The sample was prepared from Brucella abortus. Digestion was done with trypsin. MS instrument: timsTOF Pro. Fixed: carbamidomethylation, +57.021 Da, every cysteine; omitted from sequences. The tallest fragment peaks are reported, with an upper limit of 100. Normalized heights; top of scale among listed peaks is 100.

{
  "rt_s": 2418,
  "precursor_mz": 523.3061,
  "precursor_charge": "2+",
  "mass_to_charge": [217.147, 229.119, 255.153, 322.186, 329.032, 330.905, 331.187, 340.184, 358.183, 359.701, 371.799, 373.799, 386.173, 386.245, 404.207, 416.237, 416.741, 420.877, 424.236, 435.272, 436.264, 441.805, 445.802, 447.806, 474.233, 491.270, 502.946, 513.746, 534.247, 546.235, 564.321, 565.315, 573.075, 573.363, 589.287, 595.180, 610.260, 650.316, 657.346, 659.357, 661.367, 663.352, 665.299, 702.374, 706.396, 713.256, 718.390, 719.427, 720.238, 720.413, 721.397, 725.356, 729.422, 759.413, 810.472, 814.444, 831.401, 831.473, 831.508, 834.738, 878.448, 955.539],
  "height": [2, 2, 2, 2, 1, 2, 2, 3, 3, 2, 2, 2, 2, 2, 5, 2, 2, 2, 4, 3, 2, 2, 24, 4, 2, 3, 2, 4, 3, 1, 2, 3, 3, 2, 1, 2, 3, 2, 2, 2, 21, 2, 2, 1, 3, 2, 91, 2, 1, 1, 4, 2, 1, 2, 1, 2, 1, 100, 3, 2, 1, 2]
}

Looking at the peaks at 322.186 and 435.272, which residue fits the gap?
They sit 113.086 apart, and that matches leucine or isoleucine (L/I) (residue mass 113.084).

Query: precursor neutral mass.
Result 1044.598 Da; calc: (m/z − 1.00728) × 2.

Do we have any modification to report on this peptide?
No, none to report.

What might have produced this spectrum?
TIIGPELFR [99%]

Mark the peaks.
y2+ (322.186) | y5++ (331.187) | int. PEL (340.184) | y6++ (359.701) | y7++ (416.237) | y3+ (435.272) | y5+ (661.367) | y6+ (718.390) | y7-NH3+ (814.444) | y7+ (831.473)